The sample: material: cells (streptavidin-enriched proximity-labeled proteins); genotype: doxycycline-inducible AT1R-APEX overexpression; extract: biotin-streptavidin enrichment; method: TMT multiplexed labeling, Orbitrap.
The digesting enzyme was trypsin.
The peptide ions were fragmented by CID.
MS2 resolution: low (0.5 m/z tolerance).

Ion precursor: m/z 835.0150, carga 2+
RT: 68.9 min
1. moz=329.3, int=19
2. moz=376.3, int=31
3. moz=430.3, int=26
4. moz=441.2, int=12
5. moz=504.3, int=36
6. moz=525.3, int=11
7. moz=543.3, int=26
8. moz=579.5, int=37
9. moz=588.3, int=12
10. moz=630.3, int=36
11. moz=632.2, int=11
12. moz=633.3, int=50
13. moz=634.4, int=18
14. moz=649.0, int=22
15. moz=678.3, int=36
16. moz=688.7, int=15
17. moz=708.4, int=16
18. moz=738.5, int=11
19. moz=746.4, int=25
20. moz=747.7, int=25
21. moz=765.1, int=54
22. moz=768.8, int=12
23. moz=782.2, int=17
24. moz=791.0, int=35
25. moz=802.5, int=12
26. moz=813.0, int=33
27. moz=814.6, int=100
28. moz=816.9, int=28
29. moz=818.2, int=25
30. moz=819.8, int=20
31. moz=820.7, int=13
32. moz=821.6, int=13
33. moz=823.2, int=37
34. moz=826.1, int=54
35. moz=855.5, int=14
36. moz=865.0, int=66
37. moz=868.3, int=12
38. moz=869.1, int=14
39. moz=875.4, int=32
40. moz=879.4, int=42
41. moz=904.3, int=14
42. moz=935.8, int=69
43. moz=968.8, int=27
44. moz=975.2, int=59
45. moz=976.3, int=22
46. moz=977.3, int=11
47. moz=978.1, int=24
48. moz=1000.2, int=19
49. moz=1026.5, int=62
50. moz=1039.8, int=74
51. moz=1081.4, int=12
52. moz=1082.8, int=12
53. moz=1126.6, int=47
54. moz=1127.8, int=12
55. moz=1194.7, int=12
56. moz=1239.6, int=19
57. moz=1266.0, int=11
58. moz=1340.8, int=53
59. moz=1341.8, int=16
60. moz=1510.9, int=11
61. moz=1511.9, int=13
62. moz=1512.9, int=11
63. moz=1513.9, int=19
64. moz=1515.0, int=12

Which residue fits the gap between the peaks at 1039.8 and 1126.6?
Observed 86.8, residue mass 87.0, matched to serine (S).

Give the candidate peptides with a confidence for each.
1. (+229.16)-VTISPQLLLATQR | 0.99

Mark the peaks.
b1+ at 329.3, b2+ at 430.3, b3-H2O+ at 525.3, b3+ at 543.3, y5+ at 588.3, b4+ at 630.3, y7+ at 814.6, p-H2O++ at 826.1, b6+ at 855.5, b7+ at 968.8, y9+ at 1039.8, y10+ at 1126.6, y10+ 13C at 1127.8, b9+ at 1194.7, y11+ at 1239.6, b10+ at 1266.0, y12+ at 1340.8, y12+ 13C at 1341.8

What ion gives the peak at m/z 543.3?
Peak m/z 543.3 -> b3+: the first 3 residues (VTI), charge 1+.

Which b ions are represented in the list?
b1, b2, b3, b4, b6, b7, b9 and b10.